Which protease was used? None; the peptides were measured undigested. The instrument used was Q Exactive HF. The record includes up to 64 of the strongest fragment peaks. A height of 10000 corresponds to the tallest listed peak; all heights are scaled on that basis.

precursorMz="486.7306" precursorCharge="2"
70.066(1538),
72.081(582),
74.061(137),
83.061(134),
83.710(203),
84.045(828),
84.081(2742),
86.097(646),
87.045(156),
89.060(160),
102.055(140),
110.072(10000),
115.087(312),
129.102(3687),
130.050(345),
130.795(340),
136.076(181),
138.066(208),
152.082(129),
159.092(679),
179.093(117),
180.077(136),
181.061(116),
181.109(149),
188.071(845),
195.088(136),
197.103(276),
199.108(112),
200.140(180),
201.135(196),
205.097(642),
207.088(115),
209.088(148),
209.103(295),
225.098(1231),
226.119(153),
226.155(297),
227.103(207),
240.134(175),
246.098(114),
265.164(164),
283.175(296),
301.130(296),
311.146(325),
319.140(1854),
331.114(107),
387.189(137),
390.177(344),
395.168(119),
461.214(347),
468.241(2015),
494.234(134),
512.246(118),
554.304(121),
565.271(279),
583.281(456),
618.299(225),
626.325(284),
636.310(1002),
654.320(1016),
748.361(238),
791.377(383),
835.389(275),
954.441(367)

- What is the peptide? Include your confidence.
  * HSSTVAAHY (confidence 0.99)

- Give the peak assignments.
  - immonium V, 72.081
- immonium T, 74.061
- immonium H, 110.072
- immonium Y, 136.076
- int AH-CO, 181.109
- a(2), 197.103
- b(2)-H2O, 207.088
- int AH, 209.103
- b(2), 225.098
- y(2)-H2O, 301.130
- y(2), 319.140
- b(8)-H2O²⁺, 387.189
- y(3), 390.177
- b(4)-H2O, 395.168
- y(4), 461.214
- b(5)-H2O, 494.234
- b(5), 512.246
- b(6)-H2O, 565.271
- b(6), 583.281
- a(7), 626.325
- b(7)-H2O, 636.310
- b(7), 654.320
- y(7), 748.361
- b(8), 791.377
- y(8), 835.389

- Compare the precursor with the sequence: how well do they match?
  m/z (calc) = 486.7303; error = +0.6 ppm.